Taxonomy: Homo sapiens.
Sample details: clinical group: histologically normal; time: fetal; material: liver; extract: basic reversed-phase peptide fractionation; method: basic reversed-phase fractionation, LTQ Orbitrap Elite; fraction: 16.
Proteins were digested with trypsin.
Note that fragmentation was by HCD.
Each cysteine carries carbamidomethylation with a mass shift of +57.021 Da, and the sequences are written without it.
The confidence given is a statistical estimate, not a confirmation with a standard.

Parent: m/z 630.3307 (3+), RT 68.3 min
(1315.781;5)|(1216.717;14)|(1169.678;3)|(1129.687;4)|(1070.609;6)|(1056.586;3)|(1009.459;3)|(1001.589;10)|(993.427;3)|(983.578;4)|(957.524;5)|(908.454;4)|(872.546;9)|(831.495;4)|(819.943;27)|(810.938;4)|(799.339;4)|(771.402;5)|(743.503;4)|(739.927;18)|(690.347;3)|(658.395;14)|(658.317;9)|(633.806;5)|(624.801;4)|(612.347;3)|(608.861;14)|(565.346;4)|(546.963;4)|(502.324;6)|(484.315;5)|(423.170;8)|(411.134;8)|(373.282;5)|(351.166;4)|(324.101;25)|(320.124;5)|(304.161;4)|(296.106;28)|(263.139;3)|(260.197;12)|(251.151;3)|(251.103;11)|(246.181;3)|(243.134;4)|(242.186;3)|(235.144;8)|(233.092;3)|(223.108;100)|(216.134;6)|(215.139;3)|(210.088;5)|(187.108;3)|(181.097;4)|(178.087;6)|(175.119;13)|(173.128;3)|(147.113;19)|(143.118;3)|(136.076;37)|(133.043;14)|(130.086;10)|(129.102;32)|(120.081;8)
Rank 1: SYCYVSKEELKELLK
Probability: 99%
Theoretical neutral mass: 1887.9652 Da; Error: +2.7 ppm; Organism: Homo sapiens; Order taken from the database: S1-Y2, L10-K11
Fragment matches: 223.108 = a2 | 136.076 = imm. Y | 129.102 = y1-H2O | 296.106 = int YC-CO | 819.943 = y13 2+ | 324.101 = int YC | 147.113 = y1 | 739.927 = y12 2+ | 1216.717 = y10 | 658.395 = y11 2+ | 608.861 = y10 2+ | 133.043 = imm. C(cam) | 260.197 = y2 | 251.103 = b2 | 130.086 = y1-NH3 | 1001.589 = y8 | 872.546 = y7 | 423.170 = int CYV | 411.134 = b3 | 235.144 = int YV-CO | 216.134 = int SK | 502.324 = y4 | 1315.781 = y11 | 373.282 = y3 | 484.315 = y4-H2O | 743.503 = y6 | 565.346 = y9 2+ | 243.134 = int EL | 1129.687 = y9 | 810.938 = y13-H2O 2+ | 546.963 = y13 3+ | 983.578 = y8-H2O | 215.139 = int EL-CO | 263.139 = int YV | 242.186 = y2-H2O | 233.092 = b2-H2O | 187.108 = int VS